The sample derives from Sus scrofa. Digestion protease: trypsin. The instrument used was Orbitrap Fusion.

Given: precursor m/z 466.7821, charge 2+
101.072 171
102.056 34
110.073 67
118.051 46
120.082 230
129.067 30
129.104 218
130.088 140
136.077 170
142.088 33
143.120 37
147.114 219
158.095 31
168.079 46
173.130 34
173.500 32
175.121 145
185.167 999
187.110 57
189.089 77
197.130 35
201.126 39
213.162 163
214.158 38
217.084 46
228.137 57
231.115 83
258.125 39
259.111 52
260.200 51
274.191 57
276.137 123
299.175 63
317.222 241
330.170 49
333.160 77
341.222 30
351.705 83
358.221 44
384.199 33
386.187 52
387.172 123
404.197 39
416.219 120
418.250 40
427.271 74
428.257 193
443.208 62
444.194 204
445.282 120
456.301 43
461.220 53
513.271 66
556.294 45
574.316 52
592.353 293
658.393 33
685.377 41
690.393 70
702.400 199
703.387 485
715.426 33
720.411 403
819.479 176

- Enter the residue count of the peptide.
  8 residues.

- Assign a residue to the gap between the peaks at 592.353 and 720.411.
  The observed gap, 128.058, agrees with the residue mass of glutamine (Q), 128.059.

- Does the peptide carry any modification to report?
  No modification to report.

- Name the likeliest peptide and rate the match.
  LVQFQGLK
Estimated confidence: 99%

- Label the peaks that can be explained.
  immonium Q: 101.072
immonium F: 120.082
y1-H2O+: 129.104
y1-NH3+: 130.088
y1+: 147.114
a2+: 185.167
b2+: 213.162
int. VQ: 228.137
y2+: 260.200
int. QF: 276.137
int. QGL: 299.175
y3+: 317.222
int. FQG: 333.160
b3+: 341.222
int. QFQ: 404.197
y4-H2O+: 427.271
y4-NH3+: 428.257
y4+: 445.282
int. QFQG: 461.220
y5+: 592.353
y6-NH3+: 703.387
y6+: 720.411
y7+: 819.479

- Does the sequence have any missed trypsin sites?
  Missed cleavages: none.